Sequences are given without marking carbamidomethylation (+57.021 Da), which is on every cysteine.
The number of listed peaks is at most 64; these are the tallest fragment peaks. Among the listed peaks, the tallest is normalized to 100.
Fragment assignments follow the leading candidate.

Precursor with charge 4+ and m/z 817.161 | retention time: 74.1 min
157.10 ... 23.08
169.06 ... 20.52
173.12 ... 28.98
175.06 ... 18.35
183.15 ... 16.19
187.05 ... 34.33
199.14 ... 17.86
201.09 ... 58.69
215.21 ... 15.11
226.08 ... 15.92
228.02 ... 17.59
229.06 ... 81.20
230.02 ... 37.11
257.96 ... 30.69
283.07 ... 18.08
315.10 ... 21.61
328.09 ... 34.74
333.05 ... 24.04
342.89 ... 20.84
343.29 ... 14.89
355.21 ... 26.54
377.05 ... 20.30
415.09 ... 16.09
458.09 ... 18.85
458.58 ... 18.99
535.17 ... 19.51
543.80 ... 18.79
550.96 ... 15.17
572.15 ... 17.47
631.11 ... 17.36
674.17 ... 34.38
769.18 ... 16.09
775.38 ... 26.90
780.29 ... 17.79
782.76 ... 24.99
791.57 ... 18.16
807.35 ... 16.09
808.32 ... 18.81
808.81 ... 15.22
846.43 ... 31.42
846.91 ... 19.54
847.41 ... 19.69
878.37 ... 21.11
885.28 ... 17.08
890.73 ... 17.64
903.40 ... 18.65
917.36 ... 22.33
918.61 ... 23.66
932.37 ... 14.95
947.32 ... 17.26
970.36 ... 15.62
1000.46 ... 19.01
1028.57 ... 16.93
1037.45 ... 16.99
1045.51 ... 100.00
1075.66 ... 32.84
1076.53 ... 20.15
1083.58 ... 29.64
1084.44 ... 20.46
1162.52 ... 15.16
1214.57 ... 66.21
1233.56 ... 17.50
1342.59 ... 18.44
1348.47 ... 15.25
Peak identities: none
What it could be: no reliable match

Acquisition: Enzyme: trypsin. Fragmentation was carried out by HCD. Fragment tolerance: 0.5 m/z.